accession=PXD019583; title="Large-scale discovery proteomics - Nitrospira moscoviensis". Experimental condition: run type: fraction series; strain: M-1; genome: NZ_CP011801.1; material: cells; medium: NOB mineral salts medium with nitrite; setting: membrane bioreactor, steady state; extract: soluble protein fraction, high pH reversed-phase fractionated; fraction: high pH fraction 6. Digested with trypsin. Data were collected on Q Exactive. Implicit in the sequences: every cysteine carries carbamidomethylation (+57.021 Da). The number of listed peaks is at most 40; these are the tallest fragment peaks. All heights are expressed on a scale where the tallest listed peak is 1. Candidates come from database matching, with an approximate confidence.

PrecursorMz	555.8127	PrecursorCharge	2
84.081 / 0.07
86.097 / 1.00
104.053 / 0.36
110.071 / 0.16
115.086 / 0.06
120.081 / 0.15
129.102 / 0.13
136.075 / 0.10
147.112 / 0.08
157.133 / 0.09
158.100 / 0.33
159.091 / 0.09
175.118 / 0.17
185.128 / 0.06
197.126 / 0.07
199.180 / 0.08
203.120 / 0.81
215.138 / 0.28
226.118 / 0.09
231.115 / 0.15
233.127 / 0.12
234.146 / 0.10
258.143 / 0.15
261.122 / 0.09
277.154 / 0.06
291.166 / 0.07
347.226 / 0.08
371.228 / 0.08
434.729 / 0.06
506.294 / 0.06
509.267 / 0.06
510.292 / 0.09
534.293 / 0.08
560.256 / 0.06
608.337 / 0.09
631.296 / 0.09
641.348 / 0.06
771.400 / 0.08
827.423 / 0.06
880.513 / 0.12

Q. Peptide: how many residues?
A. Residues: 10.

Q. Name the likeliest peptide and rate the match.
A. MVSGILYISK
Reliability: almost certain
Could also be: none in contention

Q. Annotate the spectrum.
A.
86.10,immonium L/I
203.12,a2
104.05,immonium M
258.14,internal-SGI
231.12,b2
129.10,y1-H2O
880.51,y8
234.15,y2
136.08,immonium Y
510.29,y4
147.11,y1
347.23,y3
371.23,internal-SGIL
84.08,immonium K-NH3
277.15,internal-LY

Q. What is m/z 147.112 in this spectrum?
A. Peak m/z 147.112 -> y1: the last residue (K), charge 1+.

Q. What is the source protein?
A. Cell division protein FtsX (NITMOv2_3560, A0A0K2GH69), residues 84 to 93.